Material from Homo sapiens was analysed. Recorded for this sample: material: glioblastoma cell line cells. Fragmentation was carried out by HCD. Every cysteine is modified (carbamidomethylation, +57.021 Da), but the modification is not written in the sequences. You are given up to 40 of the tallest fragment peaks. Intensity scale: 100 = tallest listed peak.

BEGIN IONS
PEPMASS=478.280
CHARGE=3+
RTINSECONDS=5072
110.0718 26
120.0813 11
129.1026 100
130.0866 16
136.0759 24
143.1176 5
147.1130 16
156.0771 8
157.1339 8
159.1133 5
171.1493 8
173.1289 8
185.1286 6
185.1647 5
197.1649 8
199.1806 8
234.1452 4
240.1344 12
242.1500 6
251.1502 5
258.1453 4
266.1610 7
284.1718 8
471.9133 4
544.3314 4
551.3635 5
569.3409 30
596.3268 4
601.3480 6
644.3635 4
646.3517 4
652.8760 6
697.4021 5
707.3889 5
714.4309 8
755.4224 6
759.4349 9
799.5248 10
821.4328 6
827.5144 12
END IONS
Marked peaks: 110.07 immonium H, 120.08 immonium F, 129.10 y(1)-H2O+, 130.09 y(1)-NH3+, 136.08 immonium Y, 147.11 y(1)+, 234.15 b(4)-NH3++, 266.16 y(2)-H2O+, 284.17 y(2)+, 544.33 y(4)+, 596.33 y(9)++, 644.36 y(10)-NH3++, 652.88 y(10)++, 707.39 y(5)+, 821.43 y(6)+
Proposed sequence: KLIEKNYFLHK - 90%
Mods: none
Elemental formula: C69H109N17O16
Monoisotopic mass: 1431.8238 Da
Bonds covered: 7 of 10
Organism: Homo sapiens
Measured neutral mass: 1431.818 Da